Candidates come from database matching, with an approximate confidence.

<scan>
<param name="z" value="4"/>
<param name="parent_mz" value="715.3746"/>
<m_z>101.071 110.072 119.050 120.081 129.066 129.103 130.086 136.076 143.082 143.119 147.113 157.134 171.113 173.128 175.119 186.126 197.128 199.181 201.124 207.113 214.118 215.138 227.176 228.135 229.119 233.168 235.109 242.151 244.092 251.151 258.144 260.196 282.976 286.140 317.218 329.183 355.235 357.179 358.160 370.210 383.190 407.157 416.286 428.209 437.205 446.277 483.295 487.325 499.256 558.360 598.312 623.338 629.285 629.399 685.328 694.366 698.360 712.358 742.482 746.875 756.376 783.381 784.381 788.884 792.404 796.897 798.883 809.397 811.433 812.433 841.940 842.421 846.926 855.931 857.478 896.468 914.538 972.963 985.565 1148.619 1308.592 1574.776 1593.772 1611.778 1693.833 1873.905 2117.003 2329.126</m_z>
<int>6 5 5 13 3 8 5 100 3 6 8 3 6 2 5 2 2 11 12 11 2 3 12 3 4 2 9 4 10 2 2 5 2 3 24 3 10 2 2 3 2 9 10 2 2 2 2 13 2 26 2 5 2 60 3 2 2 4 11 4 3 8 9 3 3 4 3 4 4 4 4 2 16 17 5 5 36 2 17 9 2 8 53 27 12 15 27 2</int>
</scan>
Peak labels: imm(Q) (101.071) | imm(H) (110.072) | internal AG (129.066) | y1-H2O (129.103) | y1-NH3 (130.086) | imm(Y) (136.076) | internal AA (143.082) | internal AV-CO (143.119) | y1 (147.113) | internal AV (171.113) | internal IS-CO (173.128) | a2 (199.181) | internal IS (201.124) | internal YA-CO (207.113) | internal AAA (214.118) | b2 (227.176) | internal AVG (228.135) | internal DI (229.119) | internal YA (235.109) | internal LQ (242.151) | internal AGD (244.092) | y2 (260.196) | internal GDI (286.140) | y3 (317.218) | b3 (355.235) | internal AGDI (357.179) | internal YAGD (407.157) | y4 (416.286) | y5 (487.325) | y6 (558.360) | b5 (623.338) | y7 (629.399) | b6 (694.366) | b12²⁺ (712.358) | y8 (742.482) | b13-H2O²⁺ (746.875) | b7 (809.397) | b15-H2O²⁺ (846.926) | b15²⁺ (855.931) | y10 (914.538) | b17²⁺ (972.963) | y11 (985.565) | y12 (1148.619) | b14-H2O (1593.772) | b14 (1611.778) | b15-NH3 (1693.833) | b16 (1873.905) | b19 (2117.003)
Assignment: ILQMHAN(deam)SREEISTVYAGDIAAAVGLK
Certainty: very strong
Not ruled out: -
Modifications: deamidation on N7
Formula: C124H204N34O41S
Theoretical neutral mass: 2857.4644 Da
Intensity explained: 83%
Backbone bonds with an ion: 18 of 26
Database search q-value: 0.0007

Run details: The biological source of the sample is Bacillus subtilis subsp. subtilis str. 168. The sample: strain: 168. Peptides were generated by digestion with trypsin. Source instrument: Q Exactive.